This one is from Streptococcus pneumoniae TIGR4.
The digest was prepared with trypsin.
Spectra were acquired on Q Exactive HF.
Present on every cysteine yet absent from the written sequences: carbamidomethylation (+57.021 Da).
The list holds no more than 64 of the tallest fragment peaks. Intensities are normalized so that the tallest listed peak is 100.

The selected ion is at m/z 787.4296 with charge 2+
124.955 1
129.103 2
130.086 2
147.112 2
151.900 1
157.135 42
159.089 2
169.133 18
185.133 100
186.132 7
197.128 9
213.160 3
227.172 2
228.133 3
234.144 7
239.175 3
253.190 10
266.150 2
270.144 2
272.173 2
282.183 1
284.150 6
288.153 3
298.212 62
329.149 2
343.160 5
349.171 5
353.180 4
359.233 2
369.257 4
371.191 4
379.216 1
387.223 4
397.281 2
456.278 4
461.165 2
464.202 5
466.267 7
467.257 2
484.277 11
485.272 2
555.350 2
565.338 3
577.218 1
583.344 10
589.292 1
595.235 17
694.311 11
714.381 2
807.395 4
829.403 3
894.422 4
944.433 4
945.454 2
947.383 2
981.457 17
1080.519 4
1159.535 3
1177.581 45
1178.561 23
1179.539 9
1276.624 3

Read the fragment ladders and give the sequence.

The 2+ precursor at m/z 787.4296 corresponds to a neutral mass of 1572.845 Da.

Here is the y series, read from the C-terminus and starting from water plus a proton (19.018):
y1 147.112: +128.094 = K
y2 234.144: +87.032 = S
y3 349.171: +115.027 = D
y4 464.202: +115.031 = D
y5 595.235: +131.033 = M
y6 694.311: +99.076 = V
y7 807.395: +113.084 = L/I
y8 894.422: +87.027 = S
y9 981.457: +87.035 = S
y10 1080.519: +99.062 = V
y11 1177.581: +97.062 = P
Step from the final y ion to the whole peptide (MH+): 396.27 = a gap, left open

With a proton (1.007) as the starting point, the b ladder from the N-terminus reads:
b 298.212: +297.205 = a gap, left open
b 397.281: +99.069 = V

From these steps alone: [gap 297.205]VPVSSLVMDDSK. Leu and Ile weigh the same, so both are written L.

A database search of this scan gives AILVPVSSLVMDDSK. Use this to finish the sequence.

The gap of 297.205 is AIL, calculated 297.205.
Whole peptide: calculated 1572.843 Da, measured 1572.845.

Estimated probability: 99%
Assigned peaks: y1 (147.112) | y2 (234.144) | y3 (349.171) | y4 (464.202) | y5 (595.235) | y6 (694.311) | y7 (807.395) | y8 (894.422) | y9 (981.457) | y10 (1080.519) | y11 (1177.581) | y11++ (589.292) | y12 (1276.624) | b3 (298.212) | b4 (397.281) | y1-H2O (129.103) | y1-NH3 (130.086) | y5-H2O (577.218) | a2 (157.135) | VP-CO internal (169.133) | VP internal (197.128) | LV internal (213.160) | SSL-H2O internal (270.144) | SSL internal (288.153) | PVSS internal (371.191) | VSSL internal (387.223) | PVSSL internal (484.277) | PVSSLV internal (583.344)